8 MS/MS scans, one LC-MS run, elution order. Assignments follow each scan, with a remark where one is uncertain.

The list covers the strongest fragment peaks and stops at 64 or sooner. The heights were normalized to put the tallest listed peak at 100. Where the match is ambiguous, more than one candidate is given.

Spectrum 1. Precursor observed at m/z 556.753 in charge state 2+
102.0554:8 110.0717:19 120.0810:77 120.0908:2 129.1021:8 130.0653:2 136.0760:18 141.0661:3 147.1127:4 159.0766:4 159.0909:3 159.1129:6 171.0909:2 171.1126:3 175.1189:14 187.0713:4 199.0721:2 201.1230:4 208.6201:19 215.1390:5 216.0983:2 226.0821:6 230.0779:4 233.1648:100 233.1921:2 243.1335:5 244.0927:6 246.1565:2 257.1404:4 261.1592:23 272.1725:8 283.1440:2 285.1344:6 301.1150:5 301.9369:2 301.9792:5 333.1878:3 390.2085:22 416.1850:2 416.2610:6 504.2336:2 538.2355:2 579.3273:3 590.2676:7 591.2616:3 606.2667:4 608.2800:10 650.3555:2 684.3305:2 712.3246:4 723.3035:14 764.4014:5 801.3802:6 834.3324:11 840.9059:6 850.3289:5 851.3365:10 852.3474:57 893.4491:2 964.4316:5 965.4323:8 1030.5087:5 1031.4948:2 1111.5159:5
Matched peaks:
| m/z | ion |
|---|---|
| 175.1189 | y1 +R |
| 246.1565 | y2 +A |
| 333.1878 | y3 +S |
| 608.2800 | y5 +W[Dioxidation]G |
| 852.3474 | y7 +ED |
| 965.4323 | y8 +I |
| 261.1592 | b2 +FI |
| 723.3035 | b5 +EDW[Dioxidation] |
| 590.2676 | y5-H2O |
| 834.3324 | y7-H2O |
| 233.1648 | a2 |
| 141.0661 | SA-H2O internal |
| 159.0766 | SA internal |
| 215.1390 | IE-CO internal |
| 216.0983 | GSA internal |
| 243.1335 | IE internal |
| 102.0554 | imm. E |
| 120.0810 | imm. F |
| 159.0909 | imm. W |
Best hit: FIEDW[Dioxidation]GSAR
Estimated confidence: 90%
Explained intensity: 59%
Bonds covered: 7 of 8
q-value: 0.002

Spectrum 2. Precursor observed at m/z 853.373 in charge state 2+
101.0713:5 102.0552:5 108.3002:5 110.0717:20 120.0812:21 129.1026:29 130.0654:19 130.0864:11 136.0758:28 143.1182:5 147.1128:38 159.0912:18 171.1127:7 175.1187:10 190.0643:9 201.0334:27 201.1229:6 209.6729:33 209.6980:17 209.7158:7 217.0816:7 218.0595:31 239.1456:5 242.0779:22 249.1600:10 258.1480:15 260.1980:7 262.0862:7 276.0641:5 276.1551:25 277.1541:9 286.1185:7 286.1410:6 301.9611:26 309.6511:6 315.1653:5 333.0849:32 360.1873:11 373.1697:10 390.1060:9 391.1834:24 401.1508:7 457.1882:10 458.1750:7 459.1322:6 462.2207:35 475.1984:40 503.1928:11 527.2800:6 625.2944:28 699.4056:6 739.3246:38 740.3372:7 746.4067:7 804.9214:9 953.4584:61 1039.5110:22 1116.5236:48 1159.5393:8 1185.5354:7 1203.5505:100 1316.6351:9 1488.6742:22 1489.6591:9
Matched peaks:
| m/z | ion |
|---|---|
| 147.1128 | y1 +K |
| 276.1551 | y2 +E |
| 391.1834 | y3 +D |
| 462.2207 | y4 +A |
| 739.3246 | y6 +NY |
| 953.4584 | y8 +TL |
| 1116.5236 | y9 +Y |
| 1203.5505 | y10 +S |
| 1316.6351 | y11 +L |
| 1488.6742 | y13 +N[Deamidated]G |
| 218.0595 | b2 +GC[Carbamidomethyl] |
| 333.0849 | b3 +N[Deamidated] |
| 390.1060 | b4 +G |
| 503.1928 | b5 +L |
| 129.1026 | y1-H2O |
| 130.0864 | y1-NH3 |
| 258.1480 | y2-H2O |
| 373.1697 | y3-H2O |
| 1185.5354 | y10-H2O |
| 190.0643 | a2 |
| 475.1984 | a5 |
| 143.1182 | GL-CO internal |
| 171.1127 | GL internal |
| 201.1229 | LS internal |
| 276.0641 | C[Carbamidomethyl]N[Deamidated] internal |
| 286.1410 | N[Deamidated]GL internal |
| 102.0552 | imm. E |
| 136.0758 | imm. Y |
Best hit: GC[Carbamidomethyl]N[Deamidated]GLSYTLNYADEK
Estimated confidence: 99%
Explained intensity: 61%
Bonds covered: 11 of 14
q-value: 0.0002

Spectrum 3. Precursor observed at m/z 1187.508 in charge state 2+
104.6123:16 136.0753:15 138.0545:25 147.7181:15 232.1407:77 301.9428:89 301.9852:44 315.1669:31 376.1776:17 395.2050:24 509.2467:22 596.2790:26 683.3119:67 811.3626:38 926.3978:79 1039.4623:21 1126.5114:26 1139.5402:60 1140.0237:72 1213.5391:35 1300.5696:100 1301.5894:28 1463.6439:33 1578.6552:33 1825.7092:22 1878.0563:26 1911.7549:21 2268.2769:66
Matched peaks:
| m/z | ion |
|---|---|
| 232.1407 | y2 +GR |
| 395.2050 | y3 +Y |
| 509.2467 | y4 +N |
| 596.2790 | y5 +S |
| 683.3119 | y6 +S |
| 811.3626 | y7 +Q |
| 926.3978 | y8 +D |
| 1039.4623 | y9 +L |
| 1126.5114 | y10 +S |
| 1213.5391 | y11 +S |
| 1300.5696 | y12 +S |
| 1463.6439 | y13 +Y |
| 1578.6552 | y14 +D |
| 1911.7549 | y17 +SDM |
| 315.1669 | b3 +LSN |
| 136.0753 | imm. Y |
Best hit: LSNFSDMDYSSSLDQSSNYGR picked at isotope +1
Estimated confidence: 99%
Explained intensity: 57%
Bonds covered: 15 of 20
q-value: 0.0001

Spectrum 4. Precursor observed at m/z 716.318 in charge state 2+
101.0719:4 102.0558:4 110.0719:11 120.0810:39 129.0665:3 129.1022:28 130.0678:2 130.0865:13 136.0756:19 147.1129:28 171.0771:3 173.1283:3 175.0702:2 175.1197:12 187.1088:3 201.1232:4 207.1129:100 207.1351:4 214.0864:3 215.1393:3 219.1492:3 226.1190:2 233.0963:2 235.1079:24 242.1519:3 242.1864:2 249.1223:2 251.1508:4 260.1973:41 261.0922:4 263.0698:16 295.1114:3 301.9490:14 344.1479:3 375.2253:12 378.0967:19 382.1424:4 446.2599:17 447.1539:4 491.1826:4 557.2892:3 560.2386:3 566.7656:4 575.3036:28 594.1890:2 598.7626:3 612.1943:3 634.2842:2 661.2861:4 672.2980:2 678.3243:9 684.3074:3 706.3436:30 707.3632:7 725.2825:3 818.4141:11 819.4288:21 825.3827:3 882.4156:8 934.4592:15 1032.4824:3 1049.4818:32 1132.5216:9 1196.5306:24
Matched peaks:
| m/z | ion |
|---|---|
| 147.1129 | y1 +K |
| 260.1973 | y2 +I |
| 375.2253 | y3 +D |
| 446.2599 | y4 +A |
| 575.3036 | y5 +E |
| 706.3436 | y6 +M |
| 819.4288 | y7 +L |
| 934.4592 | y8 +D |
| 1049.4818 | y9 +D |
| 598.7626 | y10^2 +M[Oxidation] |
| 672.2980 | y11^2 +F |
| 235.1079 | b2 +SF |
| 382.1424 | b3 +M[Oxidation] |
| 612.1943 | b5 +DD |
| 725.2825 | b6 +L |
| 129.1022 | y1-H2O |
| 130.0865 | y1-NH3 |
| 242.1864 | y2-H2O |
| 557.2892 | y5-H2O |
| 1132.5216 | y10-CH4SO |
| 566.7656 | y10-CH4SO^2 |
| 594.1890 | b5-H2O |
| 661.2861 | b6-CH4SO |
| 207.1129 | a2 |
| 233.0963 | ME-CO internal |
| 261.0922 | ME internal |
| 263.0698 | M[Oxidation]D internal |
| 295.1114 | FM[Oxidation] internal |
| 344.1479 | DDL internal |
| 378.0967 | M[Oxidation]DD internal |
| 447.1539 | MEAD internal |
| 491.1826 | M[Oxidation]DDL internal |
| 102.0558 | imm. E |
| 120.0810 | imm. F |
Best hit: SFM[Oxidation]DDLMEADIK picked at isotope +1
Estimated confidence: 99%
Explained intensity: 75%
Bonds covered: 11 of 11
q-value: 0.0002

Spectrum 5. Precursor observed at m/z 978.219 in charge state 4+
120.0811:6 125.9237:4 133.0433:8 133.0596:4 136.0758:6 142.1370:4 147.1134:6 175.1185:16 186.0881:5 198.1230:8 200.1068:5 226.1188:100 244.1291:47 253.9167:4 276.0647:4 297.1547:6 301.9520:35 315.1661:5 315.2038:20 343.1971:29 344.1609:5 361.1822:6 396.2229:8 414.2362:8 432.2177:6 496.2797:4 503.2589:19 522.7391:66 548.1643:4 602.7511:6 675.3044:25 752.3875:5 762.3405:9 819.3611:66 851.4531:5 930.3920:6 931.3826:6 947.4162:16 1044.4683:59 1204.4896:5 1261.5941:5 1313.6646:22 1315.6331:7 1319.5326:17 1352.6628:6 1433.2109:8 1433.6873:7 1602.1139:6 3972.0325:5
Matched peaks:
| m/z | ion |
|---|---|
| 175.1185 | y1 +R |
| 361.1822 | y3 +GE |
| 432.2177 | y4 +A |
| 503.2589 | y5 +A |
| 675.3044 | y7 +GD |
| 762.3405 | y8 +S |
| 819.3611 | y9 +G |
| 947.4162 | y10 +Q |
| 1044.4683 | y11 +P |
| 522.7391 | y11^2 |
| 1204.4896 | y12 +C[Carbamidomethyl] |
| 602.7511 | y12^2 |
| 1319.5326 | y13 +D |
| 244.1291 | b3 +GSV |
| 343.1971 | b4 +V |
| 414.2362 | b5 +A |
| 1352.6628 | b26^2 |
| 344.1609 | y3-NH3 |
| 930.3920 | y10-NH3 |
| 226.1188 | b3-H2O |
| 396.2229 | b5-H2O |
| 851.4531 | b17-NH3^2 |
| 315.2038 | a4 |
| 186.0881 | QG internal |
| 276.0647 | DC[Carbamidomethyl] internal |
| 133.0433 | imm. C(cam) |
| 136.0758 | imm. Y |
Best hit: GSVVAQGNPILGVHIYLHSDDVSMVDC[Carbamidomethyl]PQGSGDAAGER picked at isotope +2
Estimated confidence: 90%
Explained intensity: 78%
Bonds covered: 14 of 37
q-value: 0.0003

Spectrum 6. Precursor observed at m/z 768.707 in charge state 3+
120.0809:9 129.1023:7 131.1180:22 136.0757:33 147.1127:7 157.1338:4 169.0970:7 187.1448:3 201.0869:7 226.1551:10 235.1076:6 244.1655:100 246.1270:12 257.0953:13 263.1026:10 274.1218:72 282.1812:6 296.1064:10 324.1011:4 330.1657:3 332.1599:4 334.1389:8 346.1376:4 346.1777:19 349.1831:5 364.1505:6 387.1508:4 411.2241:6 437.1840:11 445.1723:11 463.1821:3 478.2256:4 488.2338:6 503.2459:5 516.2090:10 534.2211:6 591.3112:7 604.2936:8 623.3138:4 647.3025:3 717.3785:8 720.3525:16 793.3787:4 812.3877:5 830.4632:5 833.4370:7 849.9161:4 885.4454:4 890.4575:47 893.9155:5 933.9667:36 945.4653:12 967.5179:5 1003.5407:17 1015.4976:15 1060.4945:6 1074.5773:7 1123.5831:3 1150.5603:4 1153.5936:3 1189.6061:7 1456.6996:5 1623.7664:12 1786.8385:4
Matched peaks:
| m/z | ion |
|---|---|
| 147.1127 | y1 +K |
| 244.1655 | y2 +P |
| 503.2459 | y5 +GSD |
| 604.2936 | y6 +T |
| 717.3785 | y7 +I |
| 830.4632 | y8 +I |
| 967.5179 | y9 +H |
| 1153.5936 | y10 +W |
| 1456.6996 | y13 +SSE |
| 793.3787 | y14^2 +E |
| 849.9161 | y15^2 +L |
| 885.4454 | y16^2 +A |
| 933.9667 | y17^2 +P |
| 1015.4976 | y18^2 +Y |
| 274.1218 | b2 +IC[Carbamidomethyl] |
| 437.1840 | b3 +Y |
| 129.1023 | y1-H2O |
| 226.1551 | y2-H2O |
| 246.1270 | a2 |
| 169.0970 | PA internal |
| 282.1812 | PAL internal |
| 296.1064 | C[Carbamidomethyl]Y-CO internal |
| 324.1011 | C[Carbamidomethyl]Y internal |
| 330.1657 | LES internal |
| 332.1599 | YPA internal |
| 411.2241 | PALE internal |
| 136.0757 | imm. Y |
Best hit: IC[Carbamidomethyl]YPALESSEWHIITGSDPK picked at isotope +1
Estimated confidence: 99%
Explained intensity: 55%
Bonds covered: 14 of 19
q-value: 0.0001

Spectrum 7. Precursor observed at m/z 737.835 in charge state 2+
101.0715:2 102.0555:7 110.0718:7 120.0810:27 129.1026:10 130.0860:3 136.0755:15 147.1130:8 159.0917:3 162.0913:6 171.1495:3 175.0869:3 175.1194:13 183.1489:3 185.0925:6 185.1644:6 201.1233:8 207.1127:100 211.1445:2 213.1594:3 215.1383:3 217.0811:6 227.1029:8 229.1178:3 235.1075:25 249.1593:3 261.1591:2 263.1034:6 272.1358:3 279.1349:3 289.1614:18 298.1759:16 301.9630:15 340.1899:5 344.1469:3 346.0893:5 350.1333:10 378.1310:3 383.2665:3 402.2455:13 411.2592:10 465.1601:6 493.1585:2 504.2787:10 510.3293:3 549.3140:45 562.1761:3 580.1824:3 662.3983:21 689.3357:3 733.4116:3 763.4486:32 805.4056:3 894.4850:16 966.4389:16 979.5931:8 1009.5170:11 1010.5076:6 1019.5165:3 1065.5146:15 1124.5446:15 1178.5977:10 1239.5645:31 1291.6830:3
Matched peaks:
| m/z | ion |
|---|---|
| 175.1194 | y1 +R |
| 289.1614 | y2 +N |
| 402.2455 | y3 +I |
| 549.3140 | y4 +F |
| 662.3983 | y5 +I |
| 763.4486 | y6 +T |
| 894.4850 | y7 +M |
| 1009.5170 | y8 +D |
| 1124.5446 | y9 +D |
| 1239.5645 | y10 +D |
| 235.1075 | b2 +SF |
| 350.1333 | b3 +D |
| 465.1601 | b4 +D |
| 580.1824 | b5 +D |
| 272.1358 | y2-NH3 |
| 562.1761 | b5-H2O |
| 207.1127 | a2 |
| 215.1383 | TI internal |
| 261.1591 | IF internal |
| 263.1034 | FD internal |
| 346.0893 | DDD internal |
| 378.1310 | FDD internal |
| 493.1585 | FDDD internal |
| 120.0810 | imm. F |
Best hit: SFDDDMTIFINR picked at isotope +1
Estimated confidence: 99%
Explained intensity: 62%
Bonds covered: 10 of 11
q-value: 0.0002

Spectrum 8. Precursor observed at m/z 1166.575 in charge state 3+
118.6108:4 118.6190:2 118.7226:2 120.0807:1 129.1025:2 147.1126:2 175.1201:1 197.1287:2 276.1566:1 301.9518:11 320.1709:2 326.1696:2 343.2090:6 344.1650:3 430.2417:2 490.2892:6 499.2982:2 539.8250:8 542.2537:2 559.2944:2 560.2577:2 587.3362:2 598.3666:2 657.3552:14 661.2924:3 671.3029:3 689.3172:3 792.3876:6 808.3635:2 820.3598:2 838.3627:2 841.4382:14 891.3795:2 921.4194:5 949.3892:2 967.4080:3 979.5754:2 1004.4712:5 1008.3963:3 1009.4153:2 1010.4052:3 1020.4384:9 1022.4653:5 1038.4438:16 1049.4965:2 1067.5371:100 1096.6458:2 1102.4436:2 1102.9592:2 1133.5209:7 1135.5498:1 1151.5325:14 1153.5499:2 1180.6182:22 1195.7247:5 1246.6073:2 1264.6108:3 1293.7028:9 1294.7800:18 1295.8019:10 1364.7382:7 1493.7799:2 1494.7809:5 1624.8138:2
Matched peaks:
| m/z | ion |
|---|---|
| 175.1201 | y1 +R |
| 343.2090 | y3 +PA |
| 430.2417 | y4 +S |
| 559.2944 | y5 +E |
| 1008.3963 | y9 |
| 1102.4436 | y19^2 |
| 320.1709 | b2 +YR |
| 587.3362 | b5 +PAV |
| 499.2982 | b9^2 |
| 1096.6458 | b10 +V |
| 1195.7247 | b11 +V |
| 598.3666 | b11^2 |
| 1294.7800 | b12 +V |
| 542.2537 | y5-NH3 |
| 979.5754 | b9-H2O |
| 490.2892 | b9-H2O^2 |
| 539.8250 | b10-H2O^2 |
| 120.0807 | imm. F |
Best hit: YRPAVPILSVVVPVFTSDTFN[Deamidated]WSC[Carbamidomethyl]SDESPAR
Estimated confidence: 50%
Also possible: YRPAVPILSVVVPVFTSDTFNWSC[Carbamidomethyl]SDESPAR picked at isotope +1 (prob. 40%)

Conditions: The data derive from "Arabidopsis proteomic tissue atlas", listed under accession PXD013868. Taxonomy: Arabidopsis thaliana. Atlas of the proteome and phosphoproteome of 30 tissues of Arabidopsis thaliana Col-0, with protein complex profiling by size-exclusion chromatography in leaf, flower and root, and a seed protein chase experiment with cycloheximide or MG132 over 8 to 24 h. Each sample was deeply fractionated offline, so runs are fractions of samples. Sample details: strain: Columbia-0; genotype: wild type. Cleaved with trypsin. Spectra were acquired by HCD fragmentation; the instrument was Q Exactive HF.